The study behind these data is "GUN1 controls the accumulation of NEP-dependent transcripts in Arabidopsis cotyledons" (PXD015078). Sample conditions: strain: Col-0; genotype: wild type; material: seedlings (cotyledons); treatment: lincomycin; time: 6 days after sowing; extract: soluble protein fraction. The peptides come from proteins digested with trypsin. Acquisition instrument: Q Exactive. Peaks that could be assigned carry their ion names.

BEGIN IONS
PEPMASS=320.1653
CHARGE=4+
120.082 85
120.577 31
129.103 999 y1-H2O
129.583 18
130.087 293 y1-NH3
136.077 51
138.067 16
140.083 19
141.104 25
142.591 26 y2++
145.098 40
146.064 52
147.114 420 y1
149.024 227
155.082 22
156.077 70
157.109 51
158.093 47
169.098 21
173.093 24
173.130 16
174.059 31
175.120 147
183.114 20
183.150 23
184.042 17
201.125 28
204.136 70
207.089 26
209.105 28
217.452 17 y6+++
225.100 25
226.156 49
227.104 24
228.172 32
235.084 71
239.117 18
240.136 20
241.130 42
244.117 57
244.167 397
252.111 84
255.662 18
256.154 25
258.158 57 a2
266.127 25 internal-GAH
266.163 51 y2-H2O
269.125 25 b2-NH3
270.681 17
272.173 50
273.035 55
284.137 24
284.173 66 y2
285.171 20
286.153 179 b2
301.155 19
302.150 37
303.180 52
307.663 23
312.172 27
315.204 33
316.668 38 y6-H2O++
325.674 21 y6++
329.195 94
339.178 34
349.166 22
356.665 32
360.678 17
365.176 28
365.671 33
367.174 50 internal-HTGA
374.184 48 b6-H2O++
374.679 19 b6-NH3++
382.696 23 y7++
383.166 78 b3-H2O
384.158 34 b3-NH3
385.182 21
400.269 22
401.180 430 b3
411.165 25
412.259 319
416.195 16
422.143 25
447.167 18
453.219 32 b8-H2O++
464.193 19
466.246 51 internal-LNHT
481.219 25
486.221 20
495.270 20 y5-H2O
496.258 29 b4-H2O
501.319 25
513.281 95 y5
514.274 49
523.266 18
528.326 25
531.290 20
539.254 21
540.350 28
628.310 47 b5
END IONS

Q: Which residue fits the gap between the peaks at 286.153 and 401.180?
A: The match is aspartate (D): gap 115.027, residue mass 115.027.

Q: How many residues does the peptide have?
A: A total of 11 residues.

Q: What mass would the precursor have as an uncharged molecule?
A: 1276.632 Da, obtained as 4 × (m/z − 1.00728).

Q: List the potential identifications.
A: REDLNHTGAHK
Confidence in the match: 99%